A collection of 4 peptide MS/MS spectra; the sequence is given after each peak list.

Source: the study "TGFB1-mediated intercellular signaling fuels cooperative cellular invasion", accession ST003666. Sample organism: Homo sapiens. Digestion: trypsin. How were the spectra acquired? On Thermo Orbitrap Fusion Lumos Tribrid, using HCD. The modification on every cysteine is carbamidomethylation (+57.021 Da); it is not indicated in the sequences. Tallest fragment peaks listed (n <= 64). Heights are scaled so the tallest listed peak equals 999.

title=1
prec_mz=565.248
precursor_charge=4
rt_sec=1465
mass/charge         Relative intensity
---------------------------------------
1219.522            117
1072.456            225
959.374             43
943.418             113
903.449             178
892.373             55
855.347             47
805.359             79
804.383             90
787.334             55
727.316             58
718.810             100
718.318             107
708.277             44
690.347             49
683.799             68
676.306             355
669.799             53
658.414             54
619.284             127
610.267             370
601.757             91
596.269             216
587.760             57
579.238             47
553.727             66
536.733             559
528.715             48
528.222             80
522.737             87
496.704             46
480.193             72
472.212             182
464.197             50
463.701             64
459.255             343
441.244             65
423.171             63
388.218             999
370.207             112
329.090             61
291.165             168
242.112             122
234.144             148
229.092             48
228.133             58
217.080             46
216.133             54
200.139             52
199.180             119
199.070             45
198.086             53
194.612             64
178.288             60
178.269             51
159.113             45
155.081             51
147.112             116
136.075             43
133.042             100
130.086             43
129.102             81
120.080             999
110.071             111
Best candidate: INHCRFDEFFSEGCAPGSK, probability 99%
Fragment assignments:
y1 147.112
y2 234.144
y3 291.165
y4 388.218
y4++ 194.612
y5 459.255
y6 619.284
y7 676.306
y9 892.373
b2 228.133
b7 943.418
b7++ 472.212
b8 1072.456
b8++ 536.733
b9 1219.522
b9++ 610.267
b10++ 683.799
b11++ 727.316
b12+++ 528.222
y1-H2O 129.102
y1-NH3 130.086
y2-H2O 216.133
y4-H2O 370.207
y5-H2O 441.244
y8-H2O 787.334
b7-NH3++ 463.701
b9-NH3++ 601.757
b11-H2O++ 718.318
b11-NH3++ 718.810
a2 200.139
internal PG 155.081
internal SE-H2O 199.070
internal SE 217.080
internal PGS 242.112
H immonium 110.071
F immonium 120.080
C(cam) immonium 133.042

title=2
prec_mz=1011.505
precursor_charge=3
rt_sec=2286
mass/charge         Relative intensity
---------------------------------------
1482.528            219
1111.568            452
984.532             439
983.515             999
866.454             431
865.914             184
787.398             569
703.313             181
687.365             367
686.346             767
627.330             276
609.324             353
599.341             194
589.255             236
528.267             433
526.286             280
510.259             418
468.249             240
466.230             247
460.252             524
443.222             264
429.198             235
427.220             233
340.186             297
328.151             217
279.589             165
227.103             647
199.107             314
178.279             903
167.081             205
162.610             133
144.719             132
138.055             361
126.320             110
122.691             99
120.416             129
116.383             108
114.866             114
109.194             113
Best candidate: TPETVVPAAPELQPSTSTDQPVTPEPTSR, probability 90%
Fragment assignments:
y4 460.252
y6 686.346
y7 787.398
y9 983.515
y10 1111.568
b2 199.107
b3 328.151
b4 429.198
b5 528.267
b6 627.330
b9 866.454
y4-NH3 443.222
b5-H2O 510.259
b6-H2O 609.324
a6 599.341
internal PE 227.103
internal PEL 340.186
internal PETV 427.220
internal PAAPE 466.230
internal PETVV 526.286

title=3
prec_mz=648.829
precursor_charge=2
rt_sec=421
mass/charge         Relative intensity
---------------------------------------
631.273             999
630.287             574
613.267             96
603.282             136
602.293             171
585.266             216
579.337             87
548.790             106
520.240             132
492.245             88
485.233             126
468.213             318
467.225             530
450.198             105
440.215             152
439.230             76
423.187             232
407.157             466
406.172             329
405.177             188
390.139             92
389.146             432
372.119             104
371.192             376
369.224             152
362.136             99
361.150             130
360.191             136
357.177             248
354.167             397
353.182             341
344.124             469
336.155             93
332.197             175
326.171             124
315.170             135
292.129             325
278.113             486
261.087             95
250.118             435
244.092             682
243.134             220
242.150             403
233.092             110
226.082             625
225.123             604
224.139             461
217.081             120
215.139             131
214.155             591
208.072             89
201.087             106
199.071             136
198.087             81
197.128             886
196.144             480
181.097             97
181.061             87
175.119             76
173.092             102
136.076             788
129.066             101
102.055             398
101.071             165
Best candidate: AEEEELARPPR, probability 90%
Fragment assignments:
y1 175.119
y3 369.224
y9++ 548.790
b2 201.087
y5-NH3 579.337
a2 173.092
E immonium 102.055

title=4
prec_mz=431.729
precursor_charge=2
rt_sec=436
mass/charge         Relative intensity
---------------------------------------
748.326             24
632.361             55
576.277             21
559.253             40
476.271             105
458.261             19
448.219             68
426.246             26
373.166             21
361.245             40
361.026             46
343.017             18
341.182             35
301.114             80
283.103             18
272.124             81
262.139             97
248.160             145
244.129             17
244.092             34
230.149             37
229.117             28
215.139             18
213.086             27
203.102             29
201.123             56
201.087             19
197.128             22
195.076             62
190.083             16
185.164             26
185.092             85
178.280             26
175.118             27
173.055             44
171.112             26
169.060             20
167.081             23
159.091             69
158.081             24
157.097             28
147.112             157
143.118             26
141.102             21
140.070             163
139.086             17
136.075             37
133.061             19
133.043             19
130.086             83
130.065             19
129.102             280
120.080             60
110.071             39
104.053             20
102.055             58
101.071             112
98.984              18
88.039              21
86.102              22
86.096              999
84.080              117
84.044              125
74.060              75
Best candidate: ETGVDLTK, probability 90%
Fragment assignments:
y1 147.112
y2 248.160
y3 361.245
y4 476.271
y6 632.361
y1-H2O 129.102
y1-NH3 130.086
y2-H2O 230.149
y4-H2O 458.261
b2-H2O 213.086
a1 102.055
a2 203.102
internal GV 157.097
internal LT-H2O 197.128
internal DL-CO 201.123
internal LT 215.139
internal DL 229.117
internal GVD 272.124
T immonium 74.060
E-H2O immonium 84.044
K-NH3 immonium 84.080
L/I immonium 86.096
D immonium 88.039